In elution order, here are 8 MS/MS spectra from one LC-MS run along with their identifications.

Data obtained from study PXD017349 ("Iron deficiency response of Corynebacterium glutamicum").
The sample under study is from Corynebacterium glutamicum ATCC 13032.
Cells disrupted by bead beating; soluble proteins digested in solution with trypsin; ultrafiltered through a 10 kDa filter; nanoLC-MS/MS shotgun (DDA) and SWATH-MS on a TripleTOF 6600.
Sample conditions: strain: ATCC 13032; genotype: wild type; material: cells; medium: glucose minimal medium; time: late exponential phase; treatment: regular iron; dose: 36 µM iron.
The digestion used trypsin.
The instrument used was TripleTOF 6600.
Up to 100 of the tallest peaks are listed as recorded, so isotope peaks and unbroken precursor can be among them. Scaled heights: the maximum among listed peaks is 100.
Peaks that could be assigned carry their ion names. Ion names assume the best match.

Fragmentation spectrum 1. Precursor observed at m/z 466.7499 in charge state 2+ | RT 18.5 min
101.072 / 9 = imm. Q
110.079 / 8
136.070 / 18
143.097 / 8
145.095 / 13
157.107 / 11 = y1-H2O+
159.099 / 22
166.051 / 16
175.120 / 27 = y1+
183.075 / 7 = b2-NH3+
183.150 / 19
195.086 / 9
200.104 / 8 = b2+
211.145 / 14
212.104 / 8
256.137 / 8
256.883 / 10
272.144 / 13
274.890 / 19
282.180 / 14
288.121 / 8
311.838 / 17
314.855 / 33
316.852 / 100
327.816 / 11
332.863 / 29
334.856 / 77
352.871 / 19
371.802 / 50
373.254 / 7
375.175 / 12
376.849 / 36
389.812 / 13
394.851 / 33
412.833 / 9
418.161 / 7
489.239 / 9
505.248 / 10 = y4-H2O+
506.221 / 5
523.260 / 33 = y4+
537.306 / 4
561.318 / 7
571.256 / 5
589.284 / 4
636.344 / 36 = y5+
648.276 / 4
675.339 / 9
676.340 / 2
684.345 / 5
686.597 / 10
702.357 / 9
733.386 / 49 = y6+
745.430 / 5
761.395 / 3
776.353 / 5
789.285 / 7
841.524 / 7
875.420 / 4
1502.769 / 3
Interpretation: AQPLAYNR, confident
Monoisotopic mass: 931.4876 Da | Bonds covered: 4 of 7 | Observed mass: 931.485 Da

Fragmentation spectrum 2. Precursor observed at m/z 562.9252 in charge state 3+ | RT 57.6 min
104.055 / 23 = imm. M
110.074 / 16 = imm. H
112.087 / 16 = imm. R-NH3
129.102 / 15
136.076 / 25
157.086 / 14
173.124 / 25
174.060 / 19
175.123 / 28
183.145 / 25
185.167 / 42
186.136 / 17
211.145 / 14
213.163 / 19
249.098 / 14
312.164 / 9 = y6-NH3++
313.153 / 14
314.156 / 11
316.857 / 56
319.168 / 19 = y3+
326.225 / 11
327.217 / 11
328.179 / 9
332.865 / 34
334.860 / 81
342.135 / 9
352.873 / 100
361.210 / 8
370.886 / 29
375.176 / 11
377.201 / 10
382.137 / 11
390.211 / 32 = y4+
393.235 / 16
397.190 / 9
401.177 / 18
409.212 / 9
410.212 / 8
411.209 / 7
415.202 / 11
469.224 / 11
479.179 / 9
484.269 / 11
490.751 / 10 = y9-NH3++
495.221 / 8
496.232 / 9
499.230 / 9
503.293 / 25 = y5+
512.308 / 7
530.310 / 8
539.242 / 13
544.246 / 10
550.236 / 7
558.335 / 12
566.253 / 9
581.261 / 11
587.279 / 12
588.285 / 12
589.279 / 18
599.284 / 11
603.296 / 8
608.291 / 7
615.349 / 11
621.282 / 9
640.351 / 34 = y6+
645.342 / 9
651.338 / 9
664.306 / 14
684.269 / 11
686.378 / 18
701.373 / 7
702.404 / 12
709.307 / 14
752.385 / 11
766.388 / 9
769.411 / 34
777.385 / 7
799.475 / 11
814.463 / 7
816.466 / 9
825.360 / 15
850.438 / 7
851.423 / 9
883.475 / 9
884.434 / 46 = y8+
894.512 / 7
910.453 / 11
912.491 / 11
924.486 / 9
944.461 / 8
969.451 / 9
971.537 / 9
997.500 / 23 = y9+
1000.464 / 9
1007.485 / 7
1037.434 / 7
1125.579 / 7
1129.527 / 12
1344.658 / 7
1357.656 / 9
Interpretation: MDPSQMLDEHIASGR, fairly confident
Monoisotopic mass: 1685.7501 Da | Bonds covered: 6 of 14 | Observed mass: 1685.754 Da

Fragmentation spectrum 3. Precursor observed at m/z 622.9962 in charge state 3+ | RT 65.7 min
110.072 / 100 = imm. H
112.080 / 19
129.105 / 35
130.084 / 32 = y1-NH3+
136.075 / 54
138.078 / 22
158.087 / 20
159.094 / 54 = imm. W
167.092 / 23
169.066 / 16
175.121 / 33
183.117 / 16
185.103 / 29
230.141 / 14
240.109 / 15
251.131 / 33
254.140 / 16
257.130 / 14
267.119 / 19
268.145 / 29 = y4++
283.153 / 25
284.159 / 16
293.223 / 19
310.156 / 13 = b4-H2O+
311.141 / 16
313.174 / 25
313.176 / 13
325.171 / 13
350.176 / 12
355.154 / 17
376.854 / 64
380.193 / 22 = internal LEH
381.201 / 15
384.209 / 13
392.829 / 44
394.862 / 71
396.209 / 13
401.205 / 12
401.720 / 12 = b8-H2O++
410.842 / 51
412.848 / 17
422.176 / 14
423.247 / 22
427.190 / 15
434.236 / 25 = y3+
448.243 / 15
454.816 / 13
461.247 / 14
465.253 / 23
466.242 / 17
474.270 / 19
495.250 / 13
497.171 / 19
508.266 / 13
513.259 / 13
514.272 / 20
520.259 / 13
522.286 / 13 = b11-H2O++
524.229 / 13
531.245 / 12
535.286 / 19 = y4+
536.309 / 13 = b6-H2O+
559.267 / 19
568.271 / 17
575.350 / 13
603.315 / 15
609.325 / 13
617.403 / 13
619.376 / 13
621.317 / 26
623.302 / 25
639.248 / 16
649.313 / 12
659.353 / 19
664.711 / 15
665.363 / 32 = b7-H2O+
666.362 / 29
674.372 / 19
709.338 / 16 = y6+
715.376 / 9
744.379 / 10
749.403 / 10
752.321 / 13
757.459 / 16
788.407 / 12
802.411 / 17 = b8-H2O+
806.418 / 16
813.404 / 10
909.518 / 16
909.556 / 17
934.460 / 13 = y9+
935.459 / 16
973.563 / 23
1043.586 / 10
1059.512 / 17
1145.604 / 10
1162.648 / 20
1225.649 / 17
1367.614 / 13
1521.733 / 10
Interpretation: QGAAILEHLGAPSSTWTK, fairly confident
Monoisotopic mass: 1865.9636 Da | Bonds covered: 4 of 17 | Observed mass: 1865.967 Da

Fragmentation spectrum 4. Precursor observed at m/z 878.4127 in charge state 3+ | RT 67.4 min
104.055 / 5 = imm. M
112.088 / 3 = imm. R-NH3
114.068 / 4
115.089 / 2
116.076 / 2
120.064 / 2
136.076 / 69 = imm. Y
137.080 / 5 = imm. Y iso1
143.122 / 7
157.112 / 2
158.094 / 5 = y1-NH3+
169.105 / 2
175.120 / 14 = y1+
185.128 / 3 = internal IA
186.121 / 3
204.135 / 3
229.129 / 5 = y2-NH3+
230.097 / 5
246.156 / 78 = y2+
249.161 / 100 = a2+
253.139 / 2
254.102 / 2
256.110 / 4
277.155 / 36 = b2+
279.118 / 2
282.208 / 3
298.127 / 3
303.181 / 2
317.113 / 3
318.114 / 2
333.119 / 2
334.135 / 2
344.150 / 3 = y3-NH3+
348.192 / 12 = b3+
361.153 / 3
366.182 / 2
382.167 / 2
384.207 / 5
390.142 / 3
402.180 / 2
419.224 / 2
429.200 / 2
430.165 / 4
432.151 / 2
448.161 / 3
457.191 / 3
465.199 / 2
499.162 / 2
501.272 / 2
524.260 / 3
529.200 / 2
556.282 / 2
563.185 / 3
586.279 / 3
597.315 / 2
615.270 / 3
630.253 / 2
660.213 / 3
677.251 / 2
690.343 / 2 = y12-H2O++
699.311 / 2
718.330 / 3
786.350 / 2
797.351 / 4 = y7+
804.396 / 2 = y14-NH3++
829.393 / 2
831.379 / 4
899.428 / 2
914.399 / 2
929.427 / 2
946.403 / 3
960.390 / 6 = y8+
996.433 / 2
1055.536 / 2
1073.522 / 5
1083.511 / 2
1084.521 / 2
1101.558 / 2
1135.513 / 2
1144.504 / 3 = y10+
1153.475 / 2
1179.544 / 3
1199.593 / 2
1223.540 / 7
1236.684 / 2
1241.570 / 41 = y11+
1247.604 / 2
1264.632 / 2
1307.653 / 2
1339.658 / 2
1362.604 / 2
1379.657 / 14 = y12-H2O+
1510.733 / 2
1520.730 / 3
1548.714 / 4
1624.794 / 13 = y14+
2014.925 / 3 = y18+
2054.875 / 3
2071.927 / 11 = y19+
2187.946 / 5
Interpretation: YIAVDGGMSDNIRPALYGSEYDAR, fairly confident
Monoisotopic mass: 2632.2228 Da | Bonds covered: 11 of 23 | Observed mass: 2632.216 Da

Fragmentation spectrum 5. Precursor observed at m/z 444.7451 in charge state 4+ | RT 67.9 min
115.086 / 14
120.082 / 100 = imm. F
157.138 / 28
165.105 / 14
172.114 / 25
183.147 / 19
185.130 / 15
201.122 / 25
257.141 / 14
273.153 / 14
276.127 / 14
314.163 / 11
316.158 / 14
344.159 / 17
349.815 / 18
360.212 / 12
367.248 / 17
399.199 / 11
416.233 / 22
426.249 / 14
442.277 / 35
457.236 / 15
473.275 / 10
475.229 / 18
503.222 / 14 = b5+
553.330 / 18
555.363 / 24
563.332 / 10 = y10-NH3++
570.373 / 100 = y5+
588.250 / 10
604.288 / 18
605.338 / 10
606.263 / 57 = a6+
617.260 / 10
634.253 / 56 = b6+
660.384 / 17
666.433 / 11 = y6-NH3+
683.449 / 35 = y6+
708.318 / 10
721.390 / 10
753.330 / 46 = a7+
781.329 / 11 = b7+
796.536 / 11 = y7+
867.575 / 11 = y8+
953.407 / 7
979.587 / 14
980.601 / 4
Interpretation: SGRDSMFQAILPLRGK, fairly confident
Monoisotopic mass: 1774.9512 Da | Bonds covered: 7 of 15 | Observed mass: 1774.951 Da

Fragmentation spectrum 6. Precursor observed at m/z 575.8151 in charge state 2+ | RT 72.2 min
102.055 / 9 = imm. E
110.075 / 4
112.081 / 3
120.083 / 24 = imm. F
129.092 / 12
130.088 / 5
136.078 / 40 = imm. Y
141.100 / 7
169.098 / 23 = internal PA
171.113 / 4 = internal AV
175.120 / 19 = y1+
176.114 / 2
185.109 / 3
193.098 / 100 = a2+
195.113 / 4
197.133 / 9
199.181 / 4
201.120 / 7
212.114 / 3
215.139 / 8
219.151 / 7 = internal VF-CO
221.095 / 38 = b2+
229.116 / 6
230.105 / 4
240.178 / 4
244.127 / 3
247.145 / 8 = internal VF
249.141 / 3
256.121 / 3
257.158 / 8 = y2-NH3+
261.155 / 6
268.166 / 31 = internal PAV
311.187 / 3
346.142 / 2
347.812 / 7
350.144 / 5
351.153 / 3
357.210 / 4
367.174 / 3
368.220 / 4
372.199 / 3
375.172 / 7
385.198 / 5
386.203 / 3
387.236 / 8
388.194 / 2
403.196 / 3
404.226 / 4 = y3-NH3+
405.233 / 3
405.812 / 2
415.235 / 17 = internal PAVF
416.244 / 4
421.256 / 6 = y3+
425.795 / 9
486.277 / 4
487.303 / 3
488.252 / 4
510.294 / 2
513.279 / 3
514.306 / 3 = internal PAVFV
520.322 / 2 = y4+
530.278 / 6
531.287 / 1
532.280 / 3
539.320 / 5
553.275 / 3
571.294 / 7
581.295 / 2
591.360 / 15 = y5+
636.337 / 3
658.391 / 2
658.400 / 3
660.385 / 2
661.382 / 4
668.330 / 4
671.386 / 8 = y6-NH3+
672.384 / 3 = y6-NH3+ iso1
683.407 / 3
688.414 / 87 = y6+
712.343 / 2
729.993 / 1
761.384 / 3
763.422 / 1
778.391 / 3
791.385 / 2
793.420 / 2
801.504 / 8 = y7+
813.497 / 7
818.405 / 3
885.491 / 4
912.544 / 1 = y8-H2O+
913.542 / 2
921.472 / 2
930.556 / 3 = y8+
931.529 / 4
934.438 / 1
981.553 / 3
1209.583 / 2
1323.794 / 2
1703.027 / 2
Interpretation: GYEIPAVFVR, confident
Monoisotopic mass: 1149.6182 Da | Bonds covered: 7 of 9 | Observed mass: 1149.616 Da

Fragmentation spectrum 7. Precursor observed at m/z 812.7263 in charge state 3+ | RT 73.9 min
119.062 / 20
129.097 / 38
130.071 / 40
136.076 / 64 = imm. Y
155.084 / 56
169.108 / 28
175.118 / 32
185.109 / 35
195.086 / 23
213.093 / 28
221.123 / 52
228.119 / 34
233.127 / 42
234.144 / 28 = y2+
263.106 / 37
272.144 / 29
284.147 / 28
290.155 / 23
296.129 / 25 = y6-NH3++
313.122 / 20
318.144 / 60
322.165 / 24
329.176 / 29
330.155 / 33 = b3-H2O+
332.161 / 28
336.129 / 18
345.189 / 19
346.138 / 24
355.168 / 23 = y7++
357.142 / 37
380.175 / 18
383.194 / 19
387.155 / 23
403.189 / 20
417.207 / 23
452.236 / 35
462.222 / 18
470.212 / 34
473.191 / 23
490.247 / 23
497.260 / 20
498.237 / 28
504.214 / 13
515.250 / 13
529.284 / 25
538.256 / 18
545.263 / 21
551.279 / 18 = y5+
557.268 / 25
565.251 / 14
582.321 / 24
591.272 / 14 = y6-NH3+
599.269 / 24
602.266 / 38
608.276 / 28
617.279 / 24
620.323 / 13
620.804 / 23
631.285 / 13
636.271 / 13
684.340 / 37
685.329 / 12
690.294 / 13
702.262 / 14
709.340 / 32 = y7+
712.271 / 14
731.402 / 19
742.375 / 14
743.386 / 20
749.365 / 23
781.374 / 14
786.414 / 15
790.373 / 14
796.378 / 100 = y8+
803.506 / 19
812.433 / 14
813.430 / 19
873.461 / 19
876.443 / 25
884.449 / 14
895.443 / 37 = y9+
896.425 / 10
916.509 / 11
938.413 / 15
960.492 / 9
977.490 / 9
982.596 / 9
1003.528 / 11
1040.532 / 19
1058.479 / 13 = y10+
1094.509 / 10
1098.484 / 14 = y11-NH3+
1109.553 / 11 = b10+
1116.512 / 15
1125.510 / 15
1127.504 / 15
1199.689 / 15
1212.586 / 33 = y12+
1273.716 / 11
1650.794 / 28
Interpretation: M[Oxidation]LSETGLITFDPGYVSTGSTESK, fairly confident
Monoisotopic mass: 2435.1414 Da | Bonds covered: 8 of 22 | Observed mass: 2435.157 Da

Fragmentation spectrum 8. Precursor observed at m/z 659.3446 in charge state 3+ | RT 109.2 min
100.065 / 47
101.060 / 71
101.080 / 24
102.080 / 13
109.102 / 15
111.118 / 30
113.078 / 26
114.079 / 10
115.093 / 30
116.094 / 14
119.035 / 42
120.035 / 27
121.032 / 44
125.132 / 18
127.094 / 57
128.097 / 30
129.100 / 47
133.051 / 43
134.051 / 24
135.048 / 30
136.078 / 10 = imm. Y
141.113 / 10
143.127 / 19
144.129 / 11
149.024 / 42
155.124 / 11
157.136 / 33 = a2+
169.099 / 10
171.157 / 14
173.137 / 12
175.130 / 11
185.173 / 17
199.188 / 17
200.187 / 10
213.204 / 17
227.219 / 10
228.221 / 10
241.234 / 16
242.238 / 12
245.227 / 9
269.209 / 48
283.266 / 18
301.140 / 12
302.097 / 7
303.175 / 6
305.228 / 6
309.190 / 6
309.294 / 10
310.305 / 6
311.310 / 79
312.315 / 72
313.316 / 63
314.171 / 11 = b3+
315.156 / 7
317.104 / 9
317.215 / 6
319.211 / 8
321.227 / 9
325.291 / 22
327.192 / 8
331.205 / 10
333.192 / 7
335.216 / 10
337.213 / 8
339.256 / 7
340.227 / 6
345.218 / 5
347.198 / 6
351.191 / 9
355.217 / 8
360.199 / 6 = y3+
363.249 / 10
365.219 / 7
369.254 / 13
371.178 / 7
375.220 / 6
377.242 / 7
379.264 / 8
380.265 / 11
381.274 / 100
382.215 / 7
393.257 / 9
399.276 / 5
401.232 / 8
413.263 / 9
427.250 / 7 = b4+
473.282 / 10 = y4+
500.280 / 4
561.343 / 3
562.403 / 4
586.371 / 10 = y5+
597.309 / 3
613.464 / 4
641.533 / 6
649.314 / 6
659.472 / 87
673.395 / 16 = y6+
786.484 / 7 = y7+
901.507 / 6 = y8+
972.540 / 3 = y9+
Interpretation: AIELLYDADADLSLIQGR, fairly confident
Monoisotopic mass: 1975.0262 Da | Bonds covered: 9 of 17 | Observed mass: 1975.012 Da